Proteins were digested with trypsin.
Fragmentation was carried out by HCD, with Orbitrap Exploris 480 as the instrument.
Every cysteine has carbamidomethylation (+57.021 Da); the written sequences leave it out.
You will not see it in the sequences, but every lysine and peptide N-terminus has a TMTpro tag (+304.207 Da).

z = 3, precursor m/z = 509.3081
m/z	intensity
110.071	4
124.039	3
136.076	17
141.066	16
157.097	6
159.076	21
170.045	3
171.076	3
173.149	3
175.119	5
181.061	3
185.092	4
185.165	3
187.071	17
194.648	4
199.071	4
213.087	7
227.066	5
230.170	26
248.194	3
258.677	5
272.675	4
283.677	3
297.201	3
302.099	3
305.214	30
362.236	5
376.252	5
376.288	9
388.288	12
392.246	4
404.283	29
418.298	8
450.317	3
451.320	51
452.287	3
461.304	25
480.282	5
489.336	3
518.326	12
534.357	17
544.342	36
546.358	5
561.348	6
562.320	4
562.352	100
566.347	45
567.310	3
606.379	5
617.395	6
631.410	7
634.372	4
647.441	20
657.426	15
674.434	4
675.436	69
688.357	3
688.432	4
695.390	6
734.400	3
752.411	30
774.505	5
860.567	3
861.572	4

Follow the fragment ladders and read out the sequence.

The neutral mass calculated from the precursor m/z 509.3081 and charge 3+ is 1524.902 Da.

y ions, from the C-terminus, starting at water plus a proton (19.018):
y1 451.320: +432.302 = K(+304.21)
y2 566.347: +115.027 = D
y3 695.390: +129.043 = E
y4 752.411: +57.021 = G
Remainder from the last y ion to MH+: 773.50 = residues not identified by this step

b series | from N-terminus | start H+ (1.007):
b1 404.283: +403.276 = V with the terminal +304.21
b2 461.304: +57.021 = G
b3 562.352: +101.048 = T
b4 675.436: +113.084 = L/I
b5 774.505: +99.069 = V

For the matched peptide, VGTLVGEDK, the calculated mass is 1524.901 Da. These steps cannot tell L from I.

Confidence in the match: 0.99
Peaks accounted for: [(141.066, "GT-18 internal"), (157.097, "VG internal"), (159.076, "GT internal"), (187.071, "GE internal"), (283.677, "y2^2"), (302.099, "GED internal"), (305.214, "cleaved tag"), (376.288, "a1"), (404.283, "b1"), (451.320, "y1"), (461.304, "b2"), (534.357, "a3"), (544.342, "b3-18"), (562.352, "b3"), (566.347, "y2"), (647.441, "a4"), (657.426, "b4-18"), (675.436, "b4"), (695.390, "y3"), (734.400, "y4-18"), (752.411, "y4"), (774.505, "b5")]